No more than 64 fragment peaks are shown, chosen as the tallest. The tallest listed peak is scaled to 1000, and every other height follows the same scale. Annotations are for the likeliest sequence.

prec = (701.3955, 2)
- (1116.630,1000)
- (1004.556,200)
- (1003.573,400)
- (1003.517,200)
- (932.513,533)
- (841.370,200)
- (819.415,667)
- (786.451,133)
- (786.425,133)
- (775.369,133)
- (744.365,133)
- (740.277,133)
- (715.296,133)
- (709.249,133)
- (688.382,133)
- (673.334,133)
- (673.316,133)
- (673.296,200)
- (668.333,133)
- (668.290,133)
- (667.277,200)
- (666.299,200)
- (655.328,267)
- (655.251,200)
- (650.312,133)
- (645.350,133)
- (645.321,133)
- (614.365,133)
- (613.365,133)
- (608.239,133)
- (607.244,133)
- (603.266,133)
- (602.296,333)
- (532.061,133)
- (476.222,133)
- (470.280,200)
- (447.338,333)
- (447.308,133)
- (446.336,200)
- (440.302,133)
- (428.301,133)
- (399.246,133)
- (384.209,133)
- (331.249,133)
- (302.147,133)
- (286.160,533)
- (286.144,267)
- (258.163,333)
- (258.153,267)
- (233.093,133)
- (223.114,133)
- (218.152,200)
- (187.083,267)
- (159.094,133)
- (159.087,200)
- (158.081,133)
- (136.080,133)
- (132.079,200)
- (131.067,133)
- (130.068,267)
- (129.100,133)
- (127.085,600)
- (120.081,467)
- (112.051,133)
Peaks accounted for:
- y2, 218.152
- y6, 688.382
- y7, 819.415
- y8, 932.513
- y10, 1116.630
- b2, 286.160
- b3, 399.246
- b4, 470.280
- a2, 258.163
- imm W, 159.094
Candidate peptides:
* VWLAIMEDLLAK, probability 0.95
Formula: C66H108N14O17S
Theoretical neutral mass: 1400.7738 Da
Mass error: +1.9 ppm
Share of listed intensity explained: 28%
Bonds covered: 6 of 11
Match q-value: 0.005

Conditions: Source organism: Cannabis sativa. Conditions of this sample: material: hypocotyl; treatment: control. Digested with trypsin. The peptide ions were fragmented by CID; the mass spectrometer was TripleTOF 6600.